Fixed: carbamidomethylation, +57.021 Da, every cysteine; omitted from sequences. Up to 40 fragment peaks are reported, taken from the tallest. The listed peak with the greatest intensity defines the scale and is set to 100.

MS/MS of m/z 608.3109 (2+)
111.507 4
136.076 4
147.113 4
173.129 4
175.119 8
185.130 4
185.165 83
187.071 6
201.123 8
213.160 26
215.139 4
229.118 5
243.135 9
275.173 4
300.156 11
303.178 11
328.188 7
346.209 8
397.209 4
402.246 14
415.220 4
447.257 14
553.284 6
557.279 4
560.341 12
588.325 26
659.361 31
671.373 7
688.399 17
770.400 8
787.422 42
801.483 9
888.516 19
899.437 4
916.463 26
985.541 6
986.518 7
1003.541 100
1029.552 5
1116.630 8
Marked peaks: 175.12 (y1 +R), 303.18 (y2 +Q), 402.25 (y3 +V), 588.33 (y4 +W), 659.36 (y5 +A), 787.42 (y6 +Q), 916.46 (y7 +E), 1029.55 (y8 +L), 187.07 (b2 +AD), 300.16 (b3 +L), 770.40 (y6-NH3), 899.44 (y7-NH3)
Best hit: ADLEQAWVQR - very strong
Modifications: none | Molecular formula: C53H82N16O17 | Monoisotopic mass: 1214.6044 Da | Intensity explained: 33% | Cleavages seen: 8 of 9

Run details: In terms of species, the sample is from Scophthalmus maximus. Sample details: material: liver lipid droplets; time: 48 hours post-injection; treatment: PBS injection (control). Protease: trypsin. Note that the data were acquired on Q Exactive HF with HCD fragmentation.